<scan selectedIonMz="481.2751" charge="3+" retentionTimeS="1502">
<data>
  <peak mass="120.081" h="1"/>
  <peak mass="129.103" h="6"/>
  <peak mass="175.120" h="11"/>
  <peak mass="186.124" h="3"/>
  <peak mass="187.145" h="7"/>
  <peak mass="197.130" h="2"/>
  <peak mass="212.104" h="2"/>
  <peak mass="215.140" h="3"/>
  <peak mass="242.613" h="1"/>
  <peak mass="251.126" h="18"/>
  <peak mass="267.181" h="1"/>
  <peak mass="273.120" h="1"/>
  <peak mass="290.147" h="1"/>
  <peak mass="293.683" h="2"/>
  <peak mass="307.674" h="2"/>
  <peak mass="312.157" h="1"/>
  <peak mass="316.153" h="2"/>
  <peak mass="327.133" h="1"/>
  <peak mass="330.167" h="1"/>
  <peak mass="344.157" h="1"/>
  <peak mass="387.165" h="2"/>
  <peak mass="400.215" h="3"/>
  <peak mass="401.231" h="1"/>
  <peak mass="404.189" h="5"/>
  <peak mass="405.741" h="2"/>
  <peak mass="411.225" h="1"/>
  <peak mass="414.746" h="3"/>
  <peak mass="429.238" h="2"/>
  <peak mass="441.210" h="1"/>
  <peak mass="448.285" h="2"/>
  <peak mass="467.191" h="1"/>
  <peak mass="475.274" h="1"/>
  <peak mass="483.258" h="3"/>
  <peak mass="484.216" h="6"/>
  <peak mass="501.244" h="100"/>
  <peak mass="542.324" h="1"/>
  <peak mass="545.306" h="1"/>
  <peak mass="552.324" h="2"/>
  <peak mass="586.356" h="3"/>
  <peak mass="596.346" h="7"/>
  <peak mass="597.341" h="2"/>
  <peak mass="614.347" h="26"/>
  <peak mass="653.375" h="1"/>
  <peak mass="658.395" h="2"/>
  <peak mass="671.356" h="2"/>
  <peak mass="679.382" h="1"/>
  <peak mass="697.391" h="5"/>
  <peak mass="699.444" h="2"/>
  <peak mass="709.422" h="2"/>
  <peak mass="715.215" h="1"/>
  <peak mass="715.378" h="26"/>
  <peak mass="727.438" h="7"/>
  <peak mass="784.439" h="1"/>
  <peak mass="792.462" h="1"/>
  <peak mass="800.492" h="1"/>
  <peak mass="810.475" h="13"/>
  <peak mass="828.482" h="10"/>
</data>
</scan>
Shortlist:
1. GKVDTLITIPNDR | 99%
Chemical formula: C62H108N18O21 | Bonds covered: 8 of 12 | Neutral mass: 1440.803 Da | Order taken from the database: G1-K2, V3-L6
Peak annotations:
m/z 501.244: y4
m/z 614.347: b6
m/z 715.378: y6
m/z 251.126: y4^2
m/z 810.475: b8-18
m/z 175.120: y1
m/z 828.482: b8
m/z 187.145: int TL-28
m/z 727.438: b7
m/z 596.346: b6-18
m/z 484.216: y4-17
m/z 404.189: y3
m/z 186.124: b2
m/z 586.356: a6
m/z 215.140: int TL
m/z 483.258: b5-18
m/z 414.746: b8^2
m/z 429.238: int VDTL
m/z 405.741: b8-18^2
m/z 212.104: int PN
m/z 197.130: int TL-18
m/z 387.165: y3-17
m/z 709.422: b7-18
m/z 316.153: int VDT
m/z 699.444: a7
m/z 290.147: y2
m/z 800.492: a8
m/z 267.181: b3-18
m/z 330.167: int DTL
m/z 242.613: y4-17^2
m/z 312.157: int DTL-18
m/z 475.274: prec-18^3
m/z 327.133: int PND
m/z 273.120: y2-17

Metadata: The biological material was derived from Desulfofundulus sp. TPOSR. Sample details: strain: TPOSR (DSM 110707); genome: GCF_011393055.1; material: cells; treatment: lactate (20 mM) as electron donor; time: mid-exponential phase. Enzyme: trypsin. Setup: Orbitrap Exploris 480, HCD.